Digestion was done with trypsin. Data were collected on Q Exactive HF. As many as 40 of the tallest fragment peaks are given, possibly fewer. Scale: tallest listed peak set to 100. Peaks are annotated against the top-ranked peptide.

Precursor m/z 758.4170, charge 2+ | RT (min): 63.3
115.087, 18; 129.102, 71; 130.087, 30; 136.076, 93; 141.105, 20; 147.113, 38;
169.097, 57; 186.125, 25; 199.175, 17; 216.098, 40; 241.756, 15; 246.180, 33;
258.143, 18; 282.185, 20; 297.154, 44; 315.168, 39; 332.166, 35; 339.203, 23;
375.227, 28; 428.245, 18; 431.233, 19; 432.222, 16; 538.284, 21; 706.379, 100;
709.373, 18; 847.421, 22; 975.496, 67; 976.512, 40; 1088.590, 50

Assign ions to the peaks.
129.102 y1-H2O; 130.087 y1-NH3; 147.113 y1; 169.097 b2-H2O; 216.098 internal SQ; 246.180 y2; 297.154 b3-H2O; 315.168 b3; 375.227 y3; 428.245 b4; 847.421 y7; 975.496 y8; 1088.590 y9

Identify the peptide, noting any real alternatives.
VSQIIKDELDEVK 0.99

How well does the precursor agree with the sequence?
m/z calculated: 758.4169. Resulting error: +0.2 ppm.

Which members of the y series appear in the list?
y1, y2, y3, y7, y8 and y9.

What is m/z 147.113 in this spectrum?
The signal at m/z 147.113 is annotated y1: the last residue (K), charge 1+.